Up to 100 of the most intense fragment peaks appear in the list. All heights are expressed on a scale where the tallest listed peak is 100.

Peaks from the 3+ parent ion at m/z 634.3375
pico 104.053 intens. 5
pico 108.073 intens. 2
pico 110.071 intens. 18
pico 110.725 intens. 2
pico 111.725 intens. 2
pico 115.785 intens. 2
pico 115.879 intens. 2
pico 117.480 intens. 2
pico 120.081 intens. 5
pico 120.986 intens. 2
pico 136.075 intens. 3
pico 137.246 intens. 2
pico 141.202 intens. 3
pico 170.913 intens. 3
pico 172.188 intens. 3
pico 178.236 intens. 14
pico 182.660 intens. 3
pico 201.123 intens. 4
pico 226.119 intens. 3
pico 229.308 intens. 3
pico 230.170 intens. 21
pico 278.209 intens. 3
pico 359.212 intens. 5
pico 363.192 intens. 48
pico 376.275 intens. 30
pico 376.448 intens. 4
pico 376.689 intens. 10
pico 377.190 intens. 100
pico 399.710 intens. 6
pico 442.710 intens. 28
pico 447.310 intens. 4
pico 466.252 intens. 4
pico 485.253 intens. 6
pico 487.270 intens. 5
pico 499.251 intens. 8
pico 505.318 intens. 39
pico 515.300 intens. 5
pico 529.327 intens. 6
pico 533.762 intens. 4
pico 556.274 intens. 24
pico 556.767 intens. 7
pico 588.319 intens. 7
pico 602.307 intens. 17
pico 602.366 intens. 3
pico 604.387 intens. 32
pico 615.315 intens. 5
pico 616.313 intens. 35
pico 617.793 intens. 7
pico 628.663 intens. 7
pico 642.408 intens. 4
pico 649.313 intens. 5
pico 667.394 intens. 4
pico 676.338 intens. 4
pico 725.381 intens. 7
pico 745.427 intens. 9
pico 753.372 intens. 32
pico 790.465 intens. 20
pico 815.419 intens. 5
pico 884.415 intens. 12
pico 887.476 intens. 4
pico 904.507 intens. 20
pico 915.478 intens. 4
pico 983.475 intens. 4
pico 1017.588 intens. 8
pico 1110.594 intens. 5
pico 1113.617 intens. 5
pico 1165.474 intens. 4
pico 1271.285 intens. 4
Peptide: (+229.16)-EQEHMINWVEK(+229.16) (0.99)
Mods: a TMT 6/10/11-plex tag on the N-terminus and a TMT 6/10/11-plex tag on K11
Formula: C79[13C]8H135N19[15N]2O24S
Calculated monoisotopic mass: 1899.9919 Da
Precursor mass error: -0.6 ppm
Intensity explained: 65%
Backbone bonds with an ion: 10 of 10
Protein: ATP synthase subunit b (ATP5PB, A0ABI7Z181)
Taxon: Felis catus
Order not shown by the fragments: none
Matched peaks: 104.053 -> Imm-M | 110.071 -> Imm-H | 230.170 -> cleaved tag | 359.212 -> b1 | 376.275 -> y1 | 377.190 -> b4++ | 442.710 -> b5++ | 487.270 -> b2 | 499.251 -> b6++ | 505.318 -> y2 | 556.274 -> b7++ | 588.319 -> a3 | 604.387 -> y3 | 616.313 -> b3 | 628.663 -> prec-NH3+++ | 649.313 -> b8++ | 725.381 -> a4 | 753.372 -> b4 | 790.465 -> y4 | 884.415 -> b5 | 887.476 -> y5-NH3 | 904.507 -> y5 | 1017.588 -> y6

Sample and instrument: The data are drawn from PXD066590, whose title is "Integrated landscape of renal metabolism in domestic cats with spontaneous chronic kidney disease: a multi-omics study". Origin (species): Felis catus. Conditions of this sample: material: kidney medulla. enzyme=trypsin. The instrument was Orbitrap Fusion Lumos.